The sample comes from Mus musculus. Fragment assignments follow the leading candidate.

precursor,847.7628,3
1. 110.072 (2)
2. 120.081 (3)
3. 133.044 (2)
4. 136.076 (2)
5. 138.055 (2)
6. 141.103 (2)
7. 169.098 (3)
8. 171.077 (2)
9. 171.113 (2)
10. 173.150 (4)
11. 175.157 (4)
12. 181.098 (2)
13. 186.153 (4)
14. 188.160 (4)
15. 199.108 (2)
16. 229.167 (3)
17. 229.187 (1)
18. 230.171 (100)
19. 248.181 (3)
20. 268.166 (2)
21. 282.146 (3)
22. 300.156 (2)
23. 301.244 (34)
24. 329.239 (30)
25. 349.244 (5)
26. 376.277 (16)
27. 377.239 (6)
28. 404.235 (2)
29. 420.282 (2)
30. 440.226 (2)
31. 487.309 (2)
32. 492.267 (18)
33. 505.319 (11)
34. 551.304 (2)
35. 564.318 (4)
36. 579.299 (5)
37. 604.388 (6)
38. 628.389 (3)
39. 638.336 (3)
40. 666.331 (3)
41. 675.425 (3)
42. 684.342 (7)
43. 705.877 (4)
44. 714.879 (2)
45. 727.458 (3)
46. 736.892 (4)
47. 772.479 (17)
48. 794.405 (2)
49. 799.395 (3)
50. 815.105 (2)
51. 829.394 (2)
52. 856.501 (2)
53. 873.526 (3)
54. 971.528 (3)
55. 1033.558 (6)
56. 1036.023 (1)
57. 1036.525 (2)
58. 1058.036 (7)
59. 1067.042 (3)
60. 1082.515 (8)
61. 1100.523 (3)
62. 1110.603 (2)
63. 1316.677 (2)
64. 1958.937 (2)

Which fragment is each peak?
376.277 → y1 +K(tmt)
505.319 → y2 +E
604.388 → y3 +V
675.425 → y4 +A
772.479 → y5 +P
873.526 → y6 +T
1033.558 → y7 +C(cam)
329.239 → b1 +(tmt)-V
628.389 → b4 +PTT
727.458 → b5 +V
856.501 → b6 +E
971.528 → b7 +D
564.318 → b8(2+) +R
487.309 → y2-H2O
1316.677 → y10-H3PO4
736.892 → y11-H3PO4(2+)
794.405 → y12-H3PO4(2+)
1058.036 → y17-H3PO4(2+)
1110.603 → b8-NH3
705.877 → b11-H3PO4(2+)
301.244 → a1
815.105 → p-H3PO4(3+)
141.103 → int PA-CO
169.098 → int PA
171.113 → int AV
181.098 → int PT-H2O
199.108 → int PT
268.166 → int PAV
282.146 → int PTT-H2O
300.156 → int PTT
133.044 → C(cam) immonium
230.171 → cleaved tag

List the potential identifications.
(tmt)-VPTTVEDRVS(ph)DC(cam)TPAVEK(tmt)
Reliability: 0.98